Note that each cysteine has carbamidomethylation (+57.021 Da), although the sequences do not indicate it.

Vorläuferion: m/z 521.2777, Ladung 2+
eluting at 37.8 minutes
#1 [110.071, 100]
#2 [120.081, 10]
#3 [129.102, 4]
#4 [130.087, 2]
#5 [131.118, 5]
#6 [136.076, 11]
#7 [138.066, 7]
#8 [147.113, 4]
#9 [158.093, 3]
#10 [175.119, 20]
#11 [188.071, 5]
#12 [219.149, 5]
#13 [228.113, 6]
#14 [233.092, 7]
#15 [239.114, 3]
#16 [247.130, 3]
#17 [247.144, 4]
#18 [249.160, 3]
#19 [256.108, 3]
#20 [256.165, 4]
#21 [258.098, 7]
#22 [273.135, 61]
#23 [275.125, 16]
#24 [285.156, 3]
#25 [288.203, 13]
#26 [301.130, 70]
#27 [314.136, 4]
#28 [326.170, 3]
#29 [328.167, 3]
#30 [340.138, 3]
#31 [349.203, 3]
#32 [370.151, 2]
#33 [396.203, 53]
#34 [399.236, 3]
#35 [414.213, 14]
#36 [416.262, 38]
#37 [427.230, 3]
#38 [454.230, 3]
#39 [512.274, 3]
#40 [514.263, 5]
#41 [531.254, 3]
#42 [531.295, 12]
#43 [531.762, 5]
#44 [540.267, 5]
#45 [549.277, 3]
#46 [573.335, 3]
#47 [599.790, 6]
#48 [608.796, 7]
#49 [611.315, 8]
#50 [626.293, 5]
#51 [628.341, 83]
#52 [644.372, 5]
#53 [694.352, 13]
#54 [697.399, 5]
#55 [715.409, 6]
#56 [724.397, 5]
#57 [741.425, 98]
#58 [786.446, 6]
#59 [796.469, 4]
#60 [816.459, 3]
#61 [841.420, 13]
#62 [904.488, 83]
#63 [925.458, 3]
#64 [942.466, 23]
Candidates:
1. HYLPDLQR	very high, 98%
Modifications: none; Theoretical neutral mass: 1040.5403 Da; Mass error: +0.5 ppm; Bonds covered: 5 of 7; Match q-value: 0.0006; Protein: Biogenesis of lysosome-related organelles complex 1 subunit 6 (Bloc1s6, Q9R0C0); Location: 59-66; Species: Mus musculus; Observed mass: 1040.541 Da; Cleavage: one end was not made by the enzyme
Annotation:
#1 [110.071, 100] immonium H
#2 [120.081, 10] unassigned
#3 [129.102, 4] unassigned
#4 [130.087, 2] unassigned
#5 [131.118, 5] unassigned
#6 [136.076, 11] immonium Y
#7 [138.066, 7] unassigned
#8 [147.113, 4] unassigned
#9 [158.093, 3] y1-NH3
#10 [175.119, 20] y1
#11 [188.071, 5] unassigned
#12 [219.149, 5] unassigned
#13 [228.113, 6] unassigned
#14 [233.092, 7] unassigned
#15 [239.114, 3] unassigned
#16 [247.130, 3] b4-H2O²⁺
#17 [247.144, 4] unassigned
#18 [249.160, 3] unassigned
#19 [256.108, 3] unassigned
#20 [256.165, 4] unassigned
#21 [258.098, 7] unassigned
#22 [273.135, 61] a2
#23 [275.125, 16] unassigned
#24 [285.156, 3] unassigned
#25 [288.203, 13] unassigned
#26 [301.130, 70] b2
#27 [314.136, 4] unassigned
#28 [326.170, 3] int(LPD)
#29 [328.167, 3] unassigned
#30 [340.138, 3] unassigned
#31 [349.203, 3] unassigned
#32 [370.151, 2] unassigned
#33 [396.203, 53] b3-H2O
#34 [399.236, 3] y3-NH3
#35 [414.213, 14] b3
#36 [416.262, 38] y3
#37 [427.230, 3] unassigned
#38 [454.230, 3] int(PDLQ)
#39 [512.274, 3] prec-H2O²⁺
#40 [514.263, 5] y4-NH3
#41 [531.254, 3] unassigned
#42 [531.295, 12] unassigned
#43 [531.762, 5] unassigned
#44 [540.267, 5] unassigned
#45 [549.277, 3] unassigned
#46 [573.335, 3] unassigned
#47 [599.790, 6] unassigned
#48 [608.796, 7] unassigned
#49 [611.315, 8] y5-NH3
#50 [626.293, 5] b5
#51 [628.341, 83] y5
#52 [644.372, 5] unassigned
#53 [694.352, 13] unassigned
#54 [697.399, 5] unassigned
#55 [715.409, 6] unassigned
#56 [724.397, 5] y6-NH3
#57 [741.425, 98] y6
#58 [786.446, 6] unassigned
#59 [796.469, 4] unassigned
#60 [816.459, 3] unassigned
#61 [841.420, 13] unassigned
#62 [904.488, 83] y7
#63 [925.458, 3] unassigned
#64 [942.466, 23] unassigned

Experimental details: Species of origin: Mus musculus. Recorded for this sample: strain: Min6; material: pancreatic beta cell line cells; treatment: anti-Flag pull-down; extract: Flag immunoprecipitation eluate. Protease: trypsin. Instrument = Orbitrap Fusion Lumos; fragmentation = HCD.